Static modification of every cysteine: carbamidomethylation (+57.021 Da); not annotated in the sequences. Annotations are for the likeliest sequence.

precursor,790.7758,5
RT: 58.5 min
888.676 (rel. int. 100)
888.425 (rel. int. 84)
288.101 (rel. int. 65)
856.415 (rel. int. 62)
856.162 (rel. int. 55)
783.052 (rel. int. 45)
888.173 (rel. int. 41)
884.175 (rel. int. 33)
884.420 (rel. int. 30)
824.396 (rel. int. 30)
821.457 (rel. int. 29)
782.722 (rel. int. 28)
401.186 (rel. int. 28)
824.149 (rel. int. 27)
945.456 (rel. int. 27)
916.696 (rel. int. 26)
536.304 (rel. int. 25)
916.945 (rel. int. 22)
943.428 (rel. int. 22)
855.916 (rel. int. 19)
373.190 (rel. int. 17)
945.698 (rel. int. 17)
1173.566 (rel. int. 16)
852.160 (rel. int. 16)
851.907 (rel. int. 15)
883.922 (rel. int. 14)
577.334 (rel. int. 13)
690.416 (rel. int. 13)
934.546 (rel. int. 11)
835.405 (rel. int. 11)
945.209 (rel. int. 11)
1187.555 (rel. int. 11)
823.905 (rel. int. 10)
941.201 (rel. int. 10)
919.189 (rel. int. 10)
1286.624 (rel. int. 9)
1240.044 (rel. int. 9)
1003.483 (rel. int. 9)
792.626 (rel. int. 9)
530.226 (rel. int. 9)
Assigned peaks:
ion	m/z
b2	288.101
a3	373.190
b3	401.186
b4	530.226
y8++	536.304
y4	577.334
y5	690.416
y19+++	782.722
y19+++ 13C	783.052
y6	821.457
y21+++	835.405
y7	934.546
b7	943.428
y19++	1173.566
b9	1187.555
b10	1286.624
Peptide: [Acetyl]-MNLEQERPFVCSAPGCSQRFPTEDHLMIHRHK
Est. probability: 0.90
Chemical formula: C168H261N53O50S4
Precursor mass error: +0.8 ppm
Bond coverage: 13 of 31
Order taken from the database: M1-N2, Q5-R7, P8-F9, S12-A13, P14-D24, H29-K32

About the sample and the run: Sampled organism(s): Homo sapiens. Recorded for this sample: strain: U2OS; extract: His10-SUMO-2 conjugate purification (denaturing). Peptides were generated by digestion with trypsin. These are HCD spectra.